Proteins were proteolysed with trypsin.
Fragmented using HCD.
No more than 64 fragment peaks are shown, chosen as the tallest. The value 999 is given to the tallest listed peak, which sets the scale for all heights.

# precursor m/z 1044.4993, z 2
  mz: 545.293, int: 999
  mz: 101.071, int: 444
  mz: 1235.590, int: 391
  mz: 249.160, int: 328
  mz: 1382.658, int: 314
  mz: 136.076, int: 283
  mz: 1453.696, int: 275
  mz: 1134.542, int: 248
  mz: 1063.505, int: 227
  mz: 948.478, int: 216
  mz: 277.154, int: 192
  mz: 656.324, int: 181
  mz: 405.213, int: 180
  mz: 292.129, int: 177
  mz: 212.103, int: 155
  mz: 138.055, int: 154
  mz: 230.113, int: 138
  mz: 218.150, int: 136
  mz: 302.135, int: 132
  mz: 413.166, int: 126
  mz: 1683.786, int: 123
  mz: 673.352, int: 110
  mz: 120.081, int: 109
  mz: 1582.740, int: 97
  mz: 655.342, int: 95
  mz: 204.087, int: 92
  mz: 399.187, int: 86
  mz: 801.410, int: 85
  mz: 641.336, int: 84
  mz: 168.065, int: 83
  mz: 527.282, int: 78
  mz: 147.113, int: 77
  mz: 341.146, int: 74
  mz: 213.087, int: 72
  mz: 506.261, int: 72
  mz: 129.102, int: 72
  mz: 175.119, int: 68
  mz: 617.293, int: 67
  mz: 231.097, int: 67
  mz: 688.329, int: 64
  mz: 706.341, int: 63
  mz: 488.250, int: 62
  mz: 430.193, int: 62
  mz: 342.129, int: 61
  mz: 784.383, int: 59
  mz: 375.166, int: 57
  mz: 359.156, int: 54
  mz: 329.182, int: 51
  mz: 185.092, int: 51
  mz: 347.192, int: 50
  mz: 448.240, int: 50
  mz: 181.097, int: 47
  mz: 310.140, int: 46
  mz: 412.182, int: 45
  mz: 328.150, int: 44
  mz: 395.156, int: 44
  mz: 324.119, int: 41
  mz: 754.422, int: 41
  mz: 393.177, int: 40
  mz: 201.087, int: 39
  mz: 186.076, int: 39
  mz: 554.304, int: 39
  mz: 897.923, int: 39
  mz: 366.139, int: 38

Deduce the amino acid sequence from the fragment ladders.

Precursor neutral mass is 2086.984 Da (m/z 1044.4993, charge state 2+).

y ladder, read from the C-terminal end, beginning with water plus a proton (19.018):
y1 147.113: +128.095 = K
y2 218.150: +71.037 = A
y3 347.192: +129.042 = E
y4 448.240: +101.048 = T
y5 545.293: +97.053 = P
y6 673.352: +128.059 = Q
y7 801.410: +128.058 = Q
y8 948.478: +147.068 = F
y9 1063.505: +115.027 = D
y10 1134.542: +71.037 = A
y11 1235.590: +101.048 = T
y12 1382.658: +147.068 = F
y13 1453.696: +71.038 = A
y14 1582.740: +129.044 = E
y15 1683.786: +101.046 = T
From the final y ion to the whole peptide (MH+): 404.21 = a stretch of undetermined residues

The b series is read from the N-terminus and starts from a proton (1.007):
b2 277.154: +276.147 = a mass that would fit L/I + Y
b3 405.213: +128.059 = Q
b4 506.261: +101.048 = T
b6 706.341: +200.080 = a mass that would fit A + E

Reading, N- to C-terminus: [gap 276.147]QTEAFTADFQQPTEAK (unresolved stretches are given as masses).

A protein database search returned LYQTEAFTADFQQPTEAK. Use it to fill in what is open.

276.147 Da is LY, whose residues add up to 276.147.
Total: 2086.985 Da calculated, 2086.984 Da from the precursor.

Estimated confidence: 99%
Annotation:
  101.071 imm Q
  120.081 imm F
  129.102 y1-H2O
  136.076 imm Y
  147.113 y1
  201.087 EA internal
  212.103 QT-H2O internal
  213.087 TE-H2O internal
  218.150 y2
  230.113 QT internal
  231.097 TE internal
  249.160 a2
  277.154 b2
  292.129 YQ internal
  302.135 TEA internal
  310.140 PTE-H2O internal
  328.150 PTE internal
  329.182 y3-H2O
  341.146 QTE-H2O internal
  347.192 y3
  359.156 QTE internal
  375.166 YQT-H2O internal
  393.177 YQT internal
  399.187 PTEA internal
  405.213 b3
  430.193 QTEA internal
  448.240 y4
  488.250 b4-H2O
  506.261 b4
  527.282 y5-H2O
  545.293 y5
  617.293 b5-H2O
  655.342 y6-H2O
  656.324 y6-NH3
  673.352 y6
  688.329 b6-H2O
  706.341 b6
  784.383 y7-NH3
  801.410 y7
  948.478 y8
  1063.505 y9
  1134.542 y10
  1235.590 y11
  1382.658 y12
  1453.696 y13
  1582.740 y14
  1683.786 y15